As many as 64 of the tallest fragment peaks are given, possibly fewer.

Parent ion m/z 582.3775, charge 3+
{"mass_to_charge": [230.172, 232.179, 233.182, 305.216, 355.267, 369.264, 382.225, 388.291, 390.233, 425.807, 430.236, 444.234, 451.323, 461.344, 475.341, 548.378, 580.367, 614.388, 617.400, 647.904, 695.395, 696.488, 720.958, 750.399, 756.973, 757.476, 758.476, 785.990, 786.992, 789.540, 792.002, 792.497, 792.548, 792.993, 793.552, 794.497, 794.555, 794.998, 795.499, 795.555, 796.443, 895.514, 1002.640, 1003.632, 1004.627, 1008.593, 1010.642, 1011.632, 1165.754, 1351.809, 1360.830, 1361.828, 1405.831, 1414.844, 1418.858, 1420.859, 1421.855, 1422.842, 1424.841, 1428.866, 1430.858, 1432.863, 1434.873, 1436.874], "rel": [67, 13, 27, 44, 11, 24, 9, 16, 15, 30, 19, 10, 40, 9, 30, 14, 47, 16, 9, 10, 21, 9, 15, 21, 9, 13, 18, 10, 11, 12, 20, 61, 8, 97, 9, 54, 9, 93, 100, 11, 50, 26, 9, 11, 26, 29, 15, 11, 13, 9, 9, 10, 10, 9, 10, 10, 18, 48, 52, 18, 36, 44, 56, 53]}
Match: [+304.2071]-K[+304.2071]LVTDEK[+304.2071] (very high)
Mods: a TMTpro tag on the N-terminus, a TMTpro tag on K1 and a TMTpro tag on K7; Formula: C60[13C]21H140N12[15N]6O22; Theoretical neutral mass: 1744.0916 Da; Precursor error: +10.9 ppm; Cleavages seen: 6 of 6; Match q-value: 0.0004; Source protein: Low molecular weight phosphotyrosine protein phosphatase (Acp1, Q9D358); Residues: 29-35; Species: Mus musculus
Marked peaks: y1 +K[+304.2071] (451.32); y2 +E (580.37); y3 +D (695.40); y4 +T (796.44); y5 +V (895.51); y6 +L (1008.59); b1²⁺ +[+304.2071]-K[+304.2071] (369.26); b2²⁺ +L (425.81); b3²⁺ +V (475.34); b5 +TD (1165.75); b6²⁺ +E (647.90); intact tag (305.22)

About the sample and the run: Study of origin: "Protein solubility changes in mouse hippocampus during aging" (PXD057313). The sample was sourced from Mus musculus. Sample conditions: run type: fraction series; material: hippocampus; fraction: 7. Protease used: trypsin. Recorded with HCD fragmentation (instrument: Orbitrap Exploris 480).